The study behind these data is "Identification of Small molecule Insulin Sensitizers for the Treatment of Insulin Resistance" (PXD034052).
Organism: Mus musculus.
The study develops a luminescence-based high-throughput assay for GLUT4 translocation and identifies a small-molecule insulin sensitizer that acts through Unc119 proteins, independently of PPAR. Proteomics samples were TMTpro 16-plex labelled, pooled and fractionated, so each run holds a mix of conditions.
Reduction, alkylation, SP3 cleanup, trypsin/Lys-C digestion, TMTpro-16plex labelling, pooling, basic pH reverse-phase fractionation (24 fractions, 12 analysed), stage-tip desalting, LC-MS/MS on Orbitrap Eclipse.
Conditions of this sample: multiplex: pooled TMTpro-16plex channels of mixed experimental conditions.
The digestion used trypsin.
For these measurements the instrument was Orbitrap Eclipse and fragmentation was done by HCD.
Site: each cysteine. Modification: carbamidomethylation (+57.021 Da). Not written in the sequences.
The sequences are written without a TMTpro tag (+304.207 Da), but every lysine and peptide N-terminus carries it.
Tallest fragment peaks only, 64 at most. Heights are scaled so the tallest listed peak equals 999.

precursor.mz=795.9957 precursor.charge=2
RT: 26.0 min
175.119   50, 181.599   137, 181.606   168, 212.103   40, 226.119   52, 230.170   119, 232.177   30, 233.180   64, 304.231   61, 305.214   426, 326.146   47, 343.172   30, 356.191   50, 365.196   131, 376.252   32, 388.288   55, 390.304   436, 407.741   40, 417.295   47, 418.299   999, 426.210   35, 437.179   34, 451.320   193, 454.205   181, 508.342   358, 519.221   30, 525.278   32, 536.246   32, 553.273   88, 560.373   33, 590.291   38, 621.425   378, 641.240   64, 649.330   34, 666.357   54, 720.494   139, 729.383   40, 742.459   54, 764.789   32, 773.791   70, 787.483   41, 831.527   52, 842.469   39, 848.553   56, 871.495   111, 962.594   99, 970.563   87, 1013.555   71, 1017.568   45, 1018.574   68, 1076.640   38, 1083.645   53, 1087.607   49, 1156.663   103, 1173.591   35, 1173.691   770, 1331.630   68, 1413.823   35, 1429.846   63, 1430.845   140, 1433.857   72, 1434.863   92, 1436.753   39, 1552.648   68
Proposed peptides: {"IPNNQVLGK": "near certain"}
PTMs: only the fixed ones
Theoretical neutral mass: 1589.9750 Da
Explained intensity: 66%
Bonds covered: 8 of 8
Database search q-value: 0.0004
Species: Mus musculus
Measured neutral mass: 1589.977 Da
Specificity: one end was not made by the enzyme
Residues whose order the peaks leave open: none
Annotated peaks: int. PN 212.10, intact tag 305.21, int. PNN 326.15, a1 390.30, b1 418.30, y1 451.32, int. PNNQ 454.21, y2 508.34, int. PNNQV 553.27, y3 621.43, int. PNNQVL 666.36, y4 720.49, parent-NH3++ 787.48, y5-NH3 831.53, y5 848.55, b5 871.50, y6 962.59, b6 970.56, y7 1076.64, b7 1083.65, y8-NH3 1156.66, y8 1173.69